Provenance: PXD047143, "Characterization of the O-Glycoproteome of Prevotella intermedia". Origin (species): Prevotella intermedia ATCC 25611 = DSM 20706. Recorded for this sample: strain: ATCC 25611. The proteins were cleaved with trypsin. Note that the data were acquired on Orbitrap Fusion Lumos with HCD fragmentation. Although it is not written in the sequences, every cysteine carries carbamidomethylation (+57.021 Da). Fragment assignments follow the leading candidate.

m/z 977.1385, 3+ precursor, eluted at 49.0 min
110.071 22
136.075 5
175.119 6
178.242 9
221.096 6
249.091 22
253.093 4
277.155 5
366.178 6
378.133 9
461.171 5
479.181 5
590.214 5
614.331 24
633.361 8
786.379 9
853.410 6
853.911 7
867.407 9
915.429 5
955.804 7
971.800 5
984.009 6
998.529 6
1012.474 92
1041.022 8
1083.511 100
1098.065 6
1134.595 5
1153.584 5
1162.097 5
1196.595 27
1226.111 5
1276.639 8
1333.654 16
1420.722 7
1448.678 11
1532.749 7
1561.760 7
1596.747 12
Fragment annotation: y1 +R = 175.119, y4 +YLY = 614.331, y6 +GD = 786.379, y7 +E = 915.429, y8 +P = 1012.474, y9 +A = 1083.511, y10 +I = 1196.595, y11 +H = 1333.654, y12 +D = 1448.678, y13 +L = 1561.760, y17++ = 1041.022, y20++ +EQI = 1226.111, y21++ +T = 1276.639, b2 +M[+15.9949]T = 249.091, b3 +E = 378.133, b4 +T = 479.181, b13 = 1596.747, b14++ +H = 867.407, b4-H2O = 461.171, b5-H2O = 590.214, b13-CH4SO = 1532.749, a2 = 221.096, precursor-CH4SO+++ = 955.804, int DH = 253.093, int YI = 277.155, int LDH = 366.178, immonium H = 110.071, immonium Y = 136.075
Potential peptides:
#1 M[+15.9949]TETEQIDKYILDHIAPEGDYLYR | 99%
Modifications: oxidation on M1 | Monoisotopic mass: 2928.3851 Da | Precursor mass error: +2.9 ppm | Backbone bonds with an ion: 14 of 23 | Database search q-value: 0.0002 | Observed mass: 2928.394 Da | Stretches of unproven order: M1-T2, E5-I7, D8-I11, G19-D20, Y21-Y23